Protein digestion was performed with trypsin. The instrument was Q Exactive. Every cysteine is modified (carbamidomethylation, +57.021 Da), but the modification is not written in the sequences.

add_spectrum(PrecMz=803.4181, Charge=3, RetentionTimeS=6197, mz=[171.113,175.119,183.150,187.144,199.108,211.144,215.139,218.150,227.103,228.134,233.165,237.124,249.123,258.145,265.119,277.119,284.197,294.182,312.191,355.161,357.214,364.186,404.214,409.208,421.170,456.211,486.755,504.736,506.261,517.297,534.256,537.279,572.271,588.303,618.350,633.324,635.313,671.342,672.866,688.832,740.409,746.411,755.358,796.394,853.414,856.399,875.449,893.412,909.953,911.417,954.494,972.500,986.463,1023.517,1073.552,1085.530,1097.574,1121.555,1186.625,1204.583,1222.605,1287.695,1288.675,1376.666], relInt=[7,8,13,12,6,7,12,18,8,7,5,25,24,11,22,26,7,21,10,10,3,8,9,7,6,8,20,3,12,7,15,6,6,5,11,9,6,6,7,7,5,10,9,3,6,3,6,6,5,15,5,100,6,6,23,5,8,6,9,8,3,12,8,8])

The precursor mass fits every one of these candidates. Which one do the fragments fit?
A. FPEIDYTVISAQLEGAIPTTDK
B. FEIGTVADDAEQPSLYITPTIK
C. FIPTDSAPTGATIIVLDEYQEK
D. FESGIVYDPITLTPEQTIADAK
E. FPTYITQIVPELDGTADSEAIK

FESGIVYDPITLTPEQTIADAK, option D. How many b and y ions match? 0 for A, 1 for B, 2 for C, 20 for D and 0 for E.

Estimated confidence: 0.90
Peak assignments: 171.113 internal GI, 183.150 internal PI-CO, 187.144 internal IT-CO, 199.108 internal TP, 211.144 internal PI, 215.139 internal IT, 218.150 y(2), 227.103 internal PE, 249.123 a(2), 258.145 internal SGI, 277.119 b(2), 294.182 internal PIT-H2O, 312.191 internal PIT, 355.161 internal PEQ, 357.214 internal SGIV, 404.214 y(4), 421.170 b(4), 456.211 internal TPEQ, 486.755 y(9) 2+, 506.261 a(5), 517.297 y(5), 534.256 b(5), 537.279 y(10) 2+, 618.350 y(6), 633.324 b(6), 740.409 y(14)-H2O 2+, 746.411 y(7), 796.394 b(7), 875.449 y(8), 893.412 b(8)-H2O, 911.417 b(8), 954.494 y(9)-H2O, 972.500 y(9), 1073.552 y(10), 1121.555 b(10), 1186.625 y(11), 1204.583 b(11)-H2O, 1222.605 b(11), 1287.695 y(12)
Likely also present: TYVLNLIDTPGHVDFAYEVSR/3 at m/z 803.74, with 175.119 y(1), 265.119 b(2), 364.186 b(3), 986.463 y(8), 1085.530 y(9), 1376.666 y(12)